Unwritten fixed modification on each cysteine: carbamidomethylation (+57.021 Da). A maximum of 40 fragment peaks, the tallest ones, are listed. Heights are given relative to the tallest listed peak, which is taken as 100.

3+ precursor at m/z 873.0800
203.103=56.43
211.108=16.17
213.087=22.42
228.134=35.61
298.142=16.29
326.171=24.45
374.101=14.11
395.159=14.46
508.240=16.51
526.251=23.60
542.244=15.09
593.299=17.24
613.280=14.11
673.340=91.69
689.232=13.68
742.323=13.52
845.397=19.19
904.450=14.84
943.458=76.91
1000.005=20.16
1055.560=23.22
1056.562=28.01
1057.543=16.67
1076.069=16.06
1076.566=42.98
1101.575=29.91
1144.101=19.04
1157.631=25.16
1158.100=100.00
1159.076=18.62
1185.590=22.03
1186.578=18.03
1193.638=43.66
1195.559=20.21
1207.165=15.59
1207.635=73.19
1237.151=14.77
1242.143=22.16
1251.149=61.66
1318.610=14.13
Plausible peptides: {"VQEM(ox)DLPVSFHDAIDHAELGSYK": "90%"}
Modifications: oxidation on M4 | Molecular formula: C115H173N29O39S | Mass error: +0.6 ppm | Matched intensity: 26% | Bonds covered: 6 of 22 | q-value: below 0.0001 | Species: Ectocarpus siliculosus | Neutral mass: 2616.218 Da | Residues the ladder does not order: V1-Q2, E3-D5, P7-V8, S9-H11, D12-D15, H16-K23
What each peak is:
211.108: b2-NH3
228.134: b2
326.171: int. DLP
593.299: y11-H2O++
845.397: y15++
904.450: y8
943.458: y17++
1000.005: y18++
1185.590: y11-H2O
1186.578: y11-NH3
1195.559: y21++
1318.610: y12

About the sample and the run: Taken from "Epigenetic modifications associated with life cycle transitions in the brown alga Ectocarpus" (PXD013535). Sample species: Ectocarpus siliculosus. Sample conditions: strain: Ec32; material: histones from isolated nuclei; extract: acid-extracted histones, SDS-PAGE gel band, protease digest. Digestion was done with trypsin. Run on Q Exactive HF-X, fragmented with HCD.